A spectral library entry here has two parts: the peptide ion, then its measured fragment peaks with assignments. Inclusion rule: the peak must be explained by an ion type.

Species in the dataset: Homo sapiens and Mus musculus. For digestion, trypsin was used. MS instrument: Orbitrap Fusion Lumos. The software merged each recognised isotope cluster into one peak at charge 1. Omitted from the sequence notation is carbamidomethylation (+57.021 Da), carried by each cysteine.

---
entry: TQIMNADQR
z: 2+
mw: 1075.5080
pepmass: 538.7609
mass_to_charge: [847.41, 230.11, 734.33, 303.18, 603.29, 175.12, 343.20, 489.24, 958.45, 212.10, 202.12, 286.15, 186.09, 479.23, 717.30, 586.26, 830.38]
abundance: [100, 68, 63, 53, 25, 11, 10, 10, 8, 6, 4, 4, 4, 4, 3, 3, 3]
label: ["y7", "b2", "y6", "y2", "y5", "y1", "b3", "y4", "y8-NH3", "b2-H2O", "a2", "y2-NH3", "int. NA", "y8-H2O++", "y6-NH3", "y5-NH3", "y7-NH3"]
Est. probability: 99%

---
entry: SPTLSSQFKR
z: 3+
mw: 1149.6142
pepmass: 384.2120
mass_to_charge: [752.41, 187.14, 175.12, 665.38, 120.08, 157.10, 197.13, 450.28, 215.14, 303.22, 735.38, 171.11, 433.25, 185.09, 199.11, 181.10, 578.34, 368.20, 648.35, 483.78]
abundance: [100, 54, 38, 27, 19, 17, 16, 15, 10, 9, 7, 7, 7, 7, 6, 6, 6, 4, 4, 4]
label: ["y6", "int. TL-CO", "y1", "y5", "F immonium", "a2", "int. TL-H2O", "y3", "int. TL", "y2", "y6-NH3", "int. PT-CO", "y7++", "b2", "int. PT", "int. PT-H2O", "y4", "y6-NH3++", "y5-NH3", "y8++"]
Est. probability: 99%

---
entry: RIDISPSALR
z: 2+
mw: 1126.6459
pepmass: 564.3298
mass_to_charge: [1127.66, 743.44, 175.12, 385.22, 840.46, 953.55, 971.56, 925.55, 858.47, 555.33, 585.34, 812.46, 769.42, 630.36]
abundance: [100, 7, 5, 5, 4, 4, 3, 3, 3, 2, 2, 1, 1, 1]
label: ["precursor", "y7", "y1", "b3", "b8", "b9", "y9", "a9", "y8", "precursor-H2O++", "b5", "a8", "b7", "y6"]
Est. probability: 99%

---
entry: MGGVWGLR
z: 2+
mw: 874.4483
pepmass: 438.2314
mass_to_charge: [687.40, 531.31, 161.07, 175.12, 129.10, 246.09, 189.07, 271.18, 630.37, 244.11, 670.37, 288.20, 159.09, 514.28, 400.20, 216.11, 158.09, 157.10]
abundance: [100, 69, 29, 17, 15, 13, 13, 12, 12, 9, 5, 4, 4, 3, 3, 3, 2, 1]
label: ["y6", "y4", "a2", "y1", "int. GV-CO", "b3", "b2", "y2-NH3", "y5", "int. WG", "y6-NH3", "y2", "W immonium", "y4-NH3", "int. GGVW", "int. WG-CO", "y1-NH3", "int. GV"]
Est. probability: 85%
Next best: MGGVGWLR (prob. 10%)